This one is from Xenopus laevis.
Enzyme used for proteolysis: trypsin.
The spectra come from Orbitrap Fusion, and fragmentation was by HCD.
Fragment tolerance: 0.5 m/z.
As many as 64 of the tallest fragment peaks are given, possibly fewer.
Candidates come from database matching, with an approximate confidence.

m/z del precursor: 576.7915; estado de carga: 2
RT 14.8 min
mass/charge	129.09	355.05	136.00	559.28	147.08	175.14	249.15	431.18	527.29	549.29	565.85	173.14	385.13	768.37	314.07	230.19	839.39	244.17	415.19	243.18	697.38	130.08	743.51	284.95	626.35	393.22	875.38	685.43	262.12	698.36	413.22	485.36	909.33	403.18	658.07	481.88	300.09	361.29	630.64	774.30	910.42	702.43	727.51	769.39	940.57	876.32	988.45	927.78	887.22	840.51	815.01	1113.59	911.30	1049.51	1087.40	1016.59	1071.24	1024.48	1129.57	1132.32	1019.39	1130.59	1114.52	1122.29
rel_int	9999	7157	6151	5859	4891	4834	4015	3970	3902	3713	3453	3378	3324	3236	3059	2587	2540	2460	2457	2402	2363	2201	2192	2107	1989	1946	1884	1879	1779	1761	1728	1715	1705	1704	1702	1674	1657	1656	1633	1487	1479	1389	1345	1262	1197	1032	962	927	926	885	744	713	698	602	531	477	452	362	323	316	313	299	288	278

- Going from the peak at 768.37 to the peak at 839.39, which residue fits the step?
  That is a gap of 71.02, so it matches alanine (A) (residue mass 71.04).

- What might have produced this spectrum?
  [+42.0106]-AEAAAAVSQHR
P(correct): 0.99
Competing matches: none found

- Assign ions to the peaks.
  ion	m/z
y1	175.14
b2	243.18
b3	314.07
b4	385.13
y4 or b6	527.29
y5 or b7	626.35
y6	697.38
y7	768.37
y7 isotope	769.39
y8	839.39
y8 isotope	840.51

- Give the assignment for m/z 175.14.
  m/z 175.14 is identified as y1, representing the last residue (R), charge 1+.

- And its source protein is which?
  RING-type E3 ubiquitin transferase (rnf115.L, A0A974CB67), residues 2 to 12.